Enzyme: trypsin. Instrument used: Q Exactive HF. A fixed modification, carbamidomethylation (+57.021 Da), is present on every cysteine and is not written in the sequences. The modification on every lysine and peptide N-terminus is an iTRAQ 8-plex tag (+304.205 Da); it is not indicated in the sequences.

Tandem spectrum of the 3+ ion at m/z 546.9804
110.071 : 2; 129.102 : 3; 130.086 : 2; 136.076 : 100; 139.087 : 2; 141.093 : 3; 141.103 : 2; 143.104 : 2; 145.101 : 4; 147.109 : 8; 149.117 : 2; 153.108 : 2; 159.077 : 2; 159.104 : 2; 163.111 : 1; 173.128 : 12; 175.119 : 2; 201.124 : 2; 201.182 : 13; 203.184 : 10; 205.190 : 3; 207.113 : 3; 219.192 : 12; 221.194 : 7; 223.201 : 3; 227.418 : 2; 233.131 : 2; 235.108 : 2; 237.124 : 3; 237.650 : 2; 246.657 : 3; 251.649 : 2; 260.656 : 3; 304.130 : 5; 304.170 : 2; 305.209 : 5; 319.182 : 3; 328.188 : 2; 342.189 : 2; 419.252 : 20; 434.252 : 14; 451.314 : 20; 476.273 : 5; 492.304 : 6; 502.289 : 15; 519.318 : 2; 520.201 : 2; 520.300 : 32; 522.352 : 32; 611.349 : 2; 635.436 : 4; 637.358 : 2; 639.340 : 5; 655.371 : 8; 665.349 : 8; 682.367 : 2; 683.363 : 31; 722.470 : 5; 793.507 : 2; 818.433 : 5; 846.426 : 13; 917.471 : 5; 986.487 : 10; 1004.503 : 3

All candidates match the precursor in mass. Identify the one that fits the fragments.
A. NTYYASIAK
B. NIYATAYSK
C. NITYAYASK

Which one? A, NTYYASIAK. b and y ions matched in the spectrum: 11 for A, 2 for B and 2 for C.

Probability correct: 0.99
Fragment annotation:
- 451.314: y1
- 522.352: y2
- 635.436: y3
- 722.470: y4
- 793.507: y5
- 419.252: b1
- 520.300: b2
- 683.363: b3
- 846.426: b4
- 917.471: b5
- 1004.503: b6
- 502.289: b2-18
- 665.349: b3-18
- 986.487: b6-18
- 492.304: a2
- 655.371: a3
- 818.433: a4
- 159.077: int AS
- 173.128: int SI-28
- 201.124: int SI
- 207.113: int YA-28
- 235.108: int YA
- 136.076: imm. Y
- 305.209: whole tag